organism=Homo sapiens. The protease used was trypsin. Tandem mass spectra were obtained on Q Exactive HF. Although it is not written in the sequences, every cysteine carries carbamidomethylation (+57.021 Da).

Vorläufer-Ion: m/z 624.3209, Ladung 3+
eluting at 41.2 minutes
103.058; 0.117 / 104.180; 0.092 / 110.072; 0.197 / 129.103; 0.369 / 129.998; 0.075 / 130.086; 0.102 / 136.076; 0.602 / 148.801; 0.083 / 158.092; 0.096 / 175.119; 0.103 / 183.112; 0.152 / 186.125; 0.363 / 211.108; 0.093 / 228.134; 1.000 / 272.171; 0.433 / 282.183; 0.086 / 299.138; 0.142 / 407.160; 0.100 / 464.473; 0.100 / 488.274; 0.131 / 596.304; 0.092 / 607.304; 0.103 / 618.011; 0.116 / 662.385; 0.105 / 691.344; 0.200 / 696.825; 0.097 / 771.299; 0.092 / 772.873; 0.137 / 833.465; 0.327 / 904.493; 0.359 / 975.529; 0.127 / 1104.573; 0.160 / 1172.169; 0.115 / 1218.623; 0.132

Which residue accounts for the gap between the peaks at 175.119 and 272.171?
That is a gap of 97.052, so it matches proline (P) (residue mass 97.053).

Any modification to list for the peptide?
No, none to report.

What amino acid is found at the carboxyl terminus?
Arginine (R).

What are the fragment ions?
175.119 y1 +R, 272.171 y2 +P, 186.125 y3++ +V, 833.465 y7, 904.493 y8 +A, 975.529 y9 +A, 488.274 y9++, 1104.573 y10 +E, 1218.623 y11 +N, 691.344 y12++ +Y, 772.873 y13++ +Y, 228.134 b2 +IN, 158.092 y1-NH3, 211.108 b2-NH3, 136.076 Y immonium

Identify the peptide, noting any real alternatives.
INVYYNEAAGNKYVPR (prob. 99%)

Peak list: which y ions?
y1, y2, y3, y7, y8, y9, y10, y11, y12 and y13.

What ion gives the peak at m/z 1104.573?
The annotation at m/z 1104.573 is y10, which stands for the last 10 residues (EAAGNKYVPR), charge 1+.

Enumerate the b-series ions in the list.
b2.

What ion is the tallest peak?
m/z 228.134 is identified as b2, representing the first 2 residues (IN), charge 1+.